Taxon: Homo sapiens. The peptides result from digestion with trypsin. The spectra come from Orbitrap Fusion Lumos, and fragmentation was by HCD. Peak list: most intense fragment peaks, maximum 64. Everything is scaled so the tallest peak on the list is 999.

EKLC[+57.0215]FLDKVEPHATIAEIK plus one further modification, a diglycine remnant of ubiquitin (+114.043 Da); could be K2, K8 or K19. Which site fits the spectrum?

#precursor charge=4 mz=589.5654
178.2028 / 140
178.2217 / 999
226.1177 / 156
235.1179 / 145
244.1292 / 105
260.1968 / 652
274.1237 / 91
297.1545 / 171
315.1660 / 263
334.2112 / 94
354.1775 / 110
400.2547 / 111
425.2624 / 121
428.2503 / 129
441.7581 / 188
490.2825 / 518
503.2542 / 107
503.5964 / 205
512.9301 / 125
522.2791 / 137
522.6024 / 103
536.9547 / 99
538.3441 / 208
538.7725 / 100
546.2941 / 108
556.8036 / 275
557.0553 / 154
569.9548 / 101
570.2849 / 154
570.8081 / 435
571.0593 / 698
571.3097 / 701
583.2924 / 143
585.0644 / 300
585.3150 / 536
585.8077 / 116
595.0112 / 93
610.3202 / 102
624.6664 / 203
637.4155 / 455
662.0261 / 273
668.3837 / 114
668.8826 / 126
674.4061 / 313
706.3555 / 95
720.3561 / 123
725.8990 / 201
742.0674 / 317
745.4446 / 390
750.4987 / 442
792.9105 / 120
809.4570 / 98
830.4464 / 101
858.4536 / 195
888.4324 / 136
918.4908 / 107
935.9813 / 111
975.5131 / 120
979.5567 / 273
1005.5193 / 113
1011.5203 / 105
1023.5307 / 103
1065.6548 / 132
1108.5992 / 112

Supporting ion data: y17+++ at 662.0261, y12++ at 668.3837 and y13++ at 725.8990. Fit: K2, not K8. K2, not K19, is consistent with y2 at 260.1968, y9++ at 490.2825 and y7 at 745.4446. Result: site K2, EK[+114.0429]LC[+57.0215]FLDKVEPHATIAEIK.

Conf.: 0.99
What each peak is:
260.1968 → y2
674.4061 → y6
745.4446 → y7
441.7581 → y8++
979.5567 → y9
490.2825 → y9++
1108.5992 → y10
668.3837 → y12++
725.8990 → y13++
935.9813 → y16++
662.0261 → y17+++
546.2941 → y10-NH3++
354.1775 → b2-H2O
888.4324 → b6-NH3
585.0644 → precursor-H2O++++
585.3150 → precursor-H2O++++ M+1
668.8826 → y12++ M+1